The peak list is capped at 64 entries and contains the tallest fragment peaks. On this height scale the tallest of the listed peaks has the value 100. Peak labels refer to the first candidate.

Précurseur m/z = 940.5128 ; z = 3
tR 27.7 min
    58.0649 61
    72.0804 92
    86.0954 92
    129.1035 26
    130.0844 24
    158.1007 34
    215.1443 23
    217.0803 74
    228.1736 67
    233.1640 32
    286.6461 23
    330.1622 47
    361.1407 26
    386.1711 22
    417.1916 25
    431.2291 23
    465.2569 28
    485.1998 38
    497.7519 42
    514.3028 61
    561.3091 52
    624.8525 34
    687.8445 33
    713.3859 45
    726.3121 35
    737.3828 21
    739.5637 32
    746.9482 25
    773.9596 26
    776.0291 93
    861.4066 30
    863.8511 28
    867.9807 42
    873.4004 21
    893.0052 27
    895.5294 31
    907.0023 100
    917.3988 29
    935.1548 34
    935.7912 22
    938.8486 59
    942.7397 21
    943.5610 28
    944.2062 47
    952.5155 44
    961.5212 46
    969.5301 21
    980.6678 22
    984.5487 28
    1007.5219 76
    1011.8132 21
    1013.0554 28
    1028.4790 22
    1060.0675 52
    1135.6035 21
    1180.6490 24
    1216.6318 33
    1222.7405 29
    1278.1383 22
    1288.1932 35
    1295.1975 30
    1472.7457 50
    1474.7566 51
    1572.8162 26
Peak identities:
  1007.5219 y8
  624.8525 y10^2 +KL
  1295.1975 y23^2
  514.3028 b5
  1472.7457 b14
  907.0023 b17^2 +VKL
  1013.0554 b19^2 +PD
  130.0844 y1-NH3
  72.0804 Imm-V
  86.0954 Imm-L/I
Likeliest peptide: MVVALTSPRTCDVVVKLPDMILYQK, 40%
Neutral mass: 2818.517 Da

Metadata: The protease here was trypsin. Method used for fragmentation: CID.